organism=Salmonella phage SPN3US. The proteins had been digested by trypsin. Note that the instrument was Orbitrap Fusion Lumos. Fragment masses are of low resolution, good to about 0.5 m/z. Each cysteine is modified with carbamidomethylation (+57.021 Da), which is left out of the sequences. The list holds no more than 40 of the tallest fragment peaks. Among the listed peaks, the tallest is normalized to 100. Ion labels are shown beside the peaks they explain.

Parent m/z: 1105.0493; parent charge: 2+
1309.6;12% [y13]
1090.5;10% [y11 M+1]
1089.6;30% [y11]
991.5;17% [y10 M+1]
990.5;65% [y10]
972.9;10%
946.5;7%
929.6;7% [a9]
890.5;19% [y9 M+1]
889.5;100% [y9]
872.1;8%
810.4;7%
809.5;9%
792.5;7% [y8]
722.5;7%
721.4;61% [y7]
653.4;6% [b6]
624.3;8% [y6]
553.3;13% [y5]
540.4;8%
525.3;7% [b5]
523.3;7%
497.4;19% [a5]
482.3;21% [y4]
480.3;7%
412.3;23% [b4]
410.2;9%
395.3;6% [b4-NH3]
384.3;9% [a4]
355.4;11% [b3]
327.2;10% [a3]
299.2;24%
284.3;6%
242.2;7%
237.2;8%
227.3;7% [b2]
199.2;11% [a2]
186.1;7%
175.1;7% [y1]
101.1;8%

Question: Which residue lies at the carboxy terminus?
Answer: R (arginine).

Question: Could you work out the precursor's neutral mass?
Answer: The calculation (m/z − 1.00728) × 2 returns 2208.084 Da.

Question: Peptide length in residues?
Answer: It has 21 residues.

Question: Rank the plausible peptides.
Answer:
  LLQGLQSCGYVTPAPAAGSYR [probable, 90%]

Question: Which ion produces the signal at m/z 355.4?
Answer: That peak, m/z 355.4, is b3: the first 3 residues (LLQ), charge 1+.

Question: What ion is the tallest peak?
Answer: At m/z 889.5 the ion is y9, which denotes the last 9 residues (PAPAAGSYR), charge 1+.